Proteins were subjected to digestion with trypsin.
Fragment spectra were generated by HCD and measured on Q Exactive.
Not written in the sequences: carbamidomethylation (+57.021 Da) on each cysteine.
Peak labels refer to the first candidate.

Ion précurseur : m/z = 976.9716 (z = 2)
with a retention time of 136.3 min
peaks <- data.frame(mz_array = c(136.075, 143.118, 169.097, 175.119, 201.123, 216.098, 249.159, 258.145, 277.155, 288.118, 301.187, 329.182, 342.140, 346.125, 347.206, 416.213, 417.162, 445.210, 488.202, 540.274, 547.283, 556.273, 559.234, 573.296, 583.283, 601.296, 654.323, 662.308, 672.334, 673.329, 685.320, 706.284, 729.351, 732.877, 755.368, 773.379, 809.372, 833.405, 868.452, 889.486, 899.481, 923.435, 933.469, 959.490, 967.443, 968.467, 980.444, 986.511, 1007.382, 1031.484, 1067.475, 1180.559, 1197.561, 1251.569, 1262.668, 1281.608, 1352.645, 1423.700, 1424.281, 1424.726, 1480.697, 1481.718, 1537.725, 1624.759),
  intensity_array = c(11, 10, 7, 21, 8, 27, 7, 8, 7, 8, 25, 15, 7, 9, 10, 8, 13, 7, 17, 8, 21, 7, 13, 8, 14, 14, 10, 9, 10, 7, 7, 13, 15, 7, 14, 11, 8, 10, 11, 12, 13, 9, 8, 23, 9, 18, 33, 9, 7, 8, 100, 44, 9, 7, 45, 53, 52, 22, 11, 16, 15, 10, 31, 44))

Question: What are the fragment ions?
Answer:
1067.475  y(10)
1281.608  y(12)
1352.645  y(13)
1624.759  y(17)
1180.559  y(11)
980.444  y(9)
1537.725  y(16)
216.098  b(3)
301.187  a(4)
175.119  y(1)
547.283  y(5)
1480.697  y(15)
329.182  b(4)
755.368  b(10)-H2O
583.283  b(8)-H2O
601.296  b(8)
417.162  internal DAET
868.452  b(11)-H2O
773.379  b(10)
654.323  b(9)-H2O
347.206  y(3)
672.334  b(9)
662.308  y(6)
809.372  y(7)
201.123  internal IS
573.296  a(8)
416.213  b(5)
258.145  internal GIS

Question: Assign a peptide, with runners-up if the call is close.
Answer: SAGISGGAATISGNFDAETAR (0.99)

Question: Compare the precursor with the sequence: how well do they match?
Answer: +2.6 ppm, based on a calculated m/z of 976.9691.

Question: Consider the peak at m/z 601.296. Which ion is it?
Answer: At m/z 601.296 the ion is b(8), which denotes the first 8 residues (SAGISGGA), charge 1+.

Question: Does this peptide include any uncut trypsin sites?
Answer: No, none.